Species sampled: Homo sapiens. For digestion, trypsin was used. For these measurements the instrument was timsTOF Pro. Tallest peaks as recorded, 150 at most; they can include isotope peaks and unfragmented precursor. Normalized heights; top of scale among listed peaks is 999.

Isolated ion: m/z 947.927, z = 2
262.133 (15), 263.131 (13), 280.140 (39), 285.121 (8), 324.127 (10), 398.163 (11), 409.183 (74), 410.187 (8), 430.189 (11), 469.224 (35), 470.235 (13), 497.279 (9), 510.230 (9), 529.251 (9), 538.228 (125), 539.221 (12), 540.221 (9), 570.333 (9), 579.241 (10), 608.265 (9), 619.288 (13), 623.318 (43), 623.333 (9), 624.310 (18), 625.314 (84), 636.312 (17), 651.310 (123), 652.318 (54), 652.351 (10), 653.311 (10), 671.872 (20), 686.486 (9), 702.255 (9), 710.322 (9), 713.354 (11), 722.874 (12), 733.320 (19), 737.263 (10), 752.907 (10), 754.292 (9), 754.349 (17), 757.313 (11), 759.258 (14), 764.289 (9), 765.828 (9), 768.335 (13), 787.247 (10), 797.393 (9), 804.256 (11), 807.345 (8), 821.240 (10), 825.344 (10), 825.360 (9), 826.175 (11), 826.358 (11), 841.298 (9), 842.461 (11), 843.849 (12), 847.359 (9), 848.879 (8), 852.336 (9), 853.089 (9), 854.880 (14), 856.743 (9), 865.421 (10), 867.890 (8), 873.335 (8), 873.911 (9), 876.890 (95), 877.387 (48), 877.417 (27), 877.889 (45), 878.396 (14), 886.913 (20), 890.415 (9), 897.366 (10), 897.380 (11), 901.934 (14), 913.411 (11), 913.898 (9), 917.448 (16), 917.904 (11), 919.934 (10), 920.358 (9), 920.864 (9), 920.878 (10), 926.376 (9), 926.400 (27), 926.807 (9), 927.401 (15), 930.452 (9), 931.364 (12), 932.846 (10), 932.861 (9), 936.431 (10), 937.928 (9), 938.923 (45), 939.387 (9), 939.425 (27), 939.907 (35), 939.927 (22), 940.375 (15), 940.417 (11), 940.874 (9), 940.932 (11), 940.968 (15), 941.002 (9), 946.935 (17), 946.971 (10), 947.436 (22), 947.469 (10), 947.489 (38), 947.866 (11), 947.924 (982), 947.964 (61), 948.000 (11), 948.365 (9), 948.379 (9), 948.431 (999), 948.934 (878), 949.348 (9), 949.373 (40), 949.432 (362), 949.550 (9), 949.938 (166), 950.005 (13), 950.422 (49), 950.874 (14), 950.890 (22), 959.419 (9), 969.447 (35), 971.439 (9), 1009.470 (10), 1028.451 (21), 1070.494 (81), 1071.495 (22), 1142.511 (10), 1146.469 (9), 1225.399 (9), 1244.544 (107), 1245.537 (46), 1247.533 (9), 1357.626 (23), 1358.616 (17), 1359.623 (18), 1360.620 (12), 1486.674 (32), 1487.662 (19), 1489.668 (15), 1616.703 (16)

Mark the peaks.
m/z 469.22: y3 +MYR
m/z 625.31: y5 +GV
m/z 754.35: y6 +E
m/z 969.45: y8 +TN
m/z 1070.49: y9 +T
m/z 1244.54: y10 +C[+71.0371]
m/z 1357.63: y11 +I
m/z 1486.67: y12 +E
m/z 876.89: y14²⁺ +HE
m/z 280.14: b3 +AAH
m/z 409.18: b4 +E
m/z 538.23: b5 +E
m/z 651.31: b6 +I
m/z 825.36: b7 +C[+71.0371]
m/z 926.40: b8 +T
m/z 867.89: y14-H2O²⁺
m/z 262.13: b3-H2O
m/z 807.35: b7-H2O
m/z 510.23: a5
m/z 623.32: a6
m/z 938.92: prec-H2O²⁺
m/z 947.92: prec²⁺
m/z 410.19: b4 M+1
m/z 652.32: b6 M+1
m/z 877.39: y14²⁺ M+1
m/z 877.89: y14²⁺ M+2
m/z 878.40: y14²⁺ M+3
m/z 927.40: b8 M+1
m/z 939.43: prec-H2O²⁺ M+1
m/z 939.93: prec-H2O²⁺ M+2
m/z 1071.50: y9 M+1
m/z 1245.54: y10 M+1

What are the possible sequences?
AAHEEIC[+71.0371]TTNEGVMYR
Confidence: 99%
Lower-ranked matches: none in contention

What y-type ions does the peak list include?
y3, y5, y6, y8, y9, y10, y11, y12 and y14.

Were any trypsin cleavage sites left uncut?
None were missed.

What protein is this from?
Fibronectin (FN1, P02751), residues 464 to 479.